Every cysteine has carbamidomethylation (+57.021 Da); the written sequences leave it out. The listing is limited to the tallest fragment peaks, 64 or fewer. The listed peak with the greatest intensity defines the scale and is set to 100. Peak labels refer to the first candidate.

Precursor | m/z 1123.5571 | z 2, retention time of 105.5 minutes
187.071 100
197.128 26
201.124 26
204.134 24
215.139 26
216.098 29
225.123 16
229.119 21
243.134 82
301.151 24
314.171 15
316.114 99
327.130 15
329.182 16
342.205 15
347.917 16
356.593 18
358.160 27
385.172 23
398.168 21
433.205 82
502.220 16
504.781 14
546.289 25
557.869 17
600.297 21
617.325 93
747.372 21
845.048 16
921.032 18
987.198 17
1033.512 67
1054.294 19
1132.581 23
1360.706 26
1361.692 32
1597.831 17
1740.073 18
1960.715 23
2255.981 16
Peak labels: y2+ at 204.134, y4+ at 433.205, y5+ at 546.289, y6+ at 617.325, y10+ at 1033.512, y11+ at 1132.581, y13+ at 1360.706, b2+ at 187.071, b3+ at 316.114, y3-NH3+ at 301.151, y6-NH3+ at 600.297, SI internal at 201.124, EL-CO internal at 215.139, SQ internal at 216.098, EL-H2O internal at 225.123, ID internal at 229.119, EL internal at 243.134, IEA internal at 314.171, SQI internal at 329.182, IDL internal at 342.205, DEL internal at 358.160
Suggested sequence: ADELESQIDLVSSIEALDNGK
Reliability: 90%
Alternative assignments: none found
Modifications: none | Chemical formula: C94H156N24O39 | Matched intensity: 70% | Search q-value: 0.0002 | From protein: Magnesium-activated aldehyde dehydrogenase, cytosolic (ALD6, P54115) | Location: 97-117

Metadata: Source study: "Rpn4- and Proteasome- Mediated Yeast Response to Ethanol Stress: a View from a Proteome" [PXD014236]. Source species: Saccharomyces cerevisiae. Experimental condition: medium: YPD. Protease used: trypsin. The mass spectrometer was Q Exactive HF.